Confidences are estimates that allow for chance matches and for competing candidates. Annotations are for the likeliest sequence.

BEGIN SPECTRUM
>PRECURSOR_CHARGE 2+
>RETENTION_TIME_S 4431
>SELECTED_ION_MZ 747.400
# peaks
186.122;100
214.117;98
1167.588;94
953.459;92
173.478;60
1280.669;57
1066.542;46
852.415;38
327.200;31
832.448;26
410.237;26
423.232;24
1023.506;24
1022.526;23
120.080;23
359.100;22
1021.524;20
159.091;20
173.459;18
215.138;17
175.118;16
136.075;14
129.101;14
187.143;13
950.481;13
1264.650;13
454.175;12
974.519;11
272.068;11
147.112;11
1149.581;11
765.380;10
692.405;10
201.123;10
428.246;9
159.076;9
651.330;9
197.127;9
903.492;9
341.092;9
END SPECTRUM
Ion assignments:
175.118 → y1
423.232 → y3
765.380 → y6
852.415 → y7
953.459 → y8
1066.542 → y9
1167.588 → y10
1280.669 → y11
214.117 → b2
327.200 → b3
428.246 → b4
1149.581 → y10-H2O
410.237 → b4-H2O
186.122 → a2
187.143 → int(IT-CO)
197.127 → int(IT-H2O)
215.138 → int(IT)
120.080 → imm. F
Possible identities:
  NVITLTSNIDTFR (0.99)
Modified residues: none | Formula: C65H108N18O22 | Calculated mass: 1492.7886 Da | Matched intensity: 66% | Backbone bonds with an ion: 8 of 12 | From protein: Integrin beta (ROHU_036626, A0A498N603) | Protein positions: 170-182 | Observed mass: 1492.785 Da | Order not fixed by the main ion series: N1-V2, N8-D10, T11-F12

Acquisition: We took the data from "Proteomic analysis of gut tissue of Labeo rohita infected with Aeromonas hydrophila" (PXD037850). The sample is from Labeo rohita. Conditions of this sample: material: intestine tissue; treatment: vehicle (PBS injection); time: 48 hours post infection. Protease used: trypsin. MS2 spectra: HCD, acquired on Orbitrap Fusion.